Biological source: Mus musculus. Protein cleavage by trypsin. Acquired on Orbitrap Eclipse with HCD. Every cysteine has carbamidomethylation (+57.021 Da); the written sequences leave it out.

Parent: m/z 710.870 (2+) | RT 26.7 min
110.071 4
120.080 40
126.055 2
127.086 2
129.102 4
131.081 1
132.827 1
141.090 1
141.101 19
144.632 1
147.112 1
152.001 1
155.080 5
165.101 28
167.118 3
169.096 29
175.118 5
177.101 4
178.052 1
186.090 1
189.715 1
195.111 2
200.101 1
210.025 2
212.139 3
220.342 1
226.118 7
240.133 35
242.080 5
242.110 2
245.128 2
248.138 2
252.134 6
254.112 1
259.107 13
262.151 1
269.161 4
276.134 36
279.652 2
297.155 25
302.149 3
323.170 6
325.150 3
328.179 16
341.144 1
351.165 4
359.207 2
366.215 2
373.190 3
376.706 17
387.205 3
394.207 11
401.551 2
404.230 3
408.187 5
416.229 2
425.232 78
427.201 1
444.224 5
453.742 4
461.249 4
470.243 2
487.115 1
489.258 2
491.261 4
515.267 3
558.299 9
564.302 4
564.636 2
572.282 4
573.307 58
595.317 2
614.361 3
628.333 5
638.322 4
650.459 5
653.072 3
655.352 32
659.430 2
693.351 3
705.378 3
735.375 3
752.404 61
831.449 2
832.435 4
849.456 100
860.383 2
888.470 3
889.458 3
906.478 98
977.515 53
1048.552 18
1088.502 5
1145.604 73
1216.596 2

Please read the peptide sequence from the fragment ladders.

For precursor m/z 710.870 and charge 2+: neutral mass 1419.725 Da.

y series | from C-terminus | start H2O + H+ (19.018):
y1 175.118: +156.100 = R
y2 262.151: +87.033 = S
y? 461.249: +199.098 = tentatively A + Q, order unknown
y? 558.299: +97.050 = P
y? 655.352: +97.053 = P
y? 752.404: +97.052 = P
y? 849.456: +97.052 = P
y? 906.478: +57.022 = G
y? 977.515: +71.037 = A
y? 1048.552: +71.037 = A
y? 1145.604: +97.052 = P
MH+ - last y ion: 275.13 = tentatively F + Q, or K + M(+15.99), order unknown

The b-ion series, read from the N-terminus, with a start of 1.007 (one proton):
b2 276.134: +275.127 = tentatively F + Q, or K + M(+15.99), order unknown
b3 373.190: +97.056 = P
b4 444.224: +71.034 = A
b? 572.282: +128.058 = tentatively Q, or A + G, order unknown

Result: {275.127}PAAGPPPP{199.098}SR, incomplete where a mass is shown.

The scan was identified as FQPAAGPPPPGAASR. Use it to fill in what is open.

- FQ: calculated 275.127, observed 275.127
- GAA: calculated 199.096, observed 199.098
Peptide mass: 1419.726 Da (calculated).

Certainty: almost certain, 99%
Peak labels:
ion	m/z
immonium F	120.080
internal-GP-CO	127.086
internal-PA-CO	141.101
internal-GP	155.080
internal-PP-CO	167.118
internal-PA	169.096
y1	175.118
internal-PP	195.111
internal-AAG	200.101
internal-QP	226.118
internal-PAA	240.133
y2-NH3	245.128
a2	248.138
internal-GPP	252.134
b2-NH3	259.107
y2	262.151
b2	276.134
internal-QPA	297.155
internal-AGPP	323.170
y7 2+	328.179
b3	373.190
y8 2+	376.706
internal-PAAGP	394.207
y9-H2O 2+	416.229
y9 2+	425.232
b4-NH3	427.201
b4	444.224
y10 2+	453.742
y5	461.249
y11 2+	489.258
internal-PAAGPP	491.261
y6	558.299
y13-H2O 2+	564.302
b6	572.282
y13 2+	573.307
y14-H2O 2+	628.333
y7-NH3	638.322
y7	655.352
y8-NH3	735.375
y8	752.404
y9-H2O	831.449
y9-NH3	832.435
y9	849.456
y10-H2O	888.470
y10-NH3	889.458
y10	906.478
y11	977.515
y12	1048.552
y13	1145.604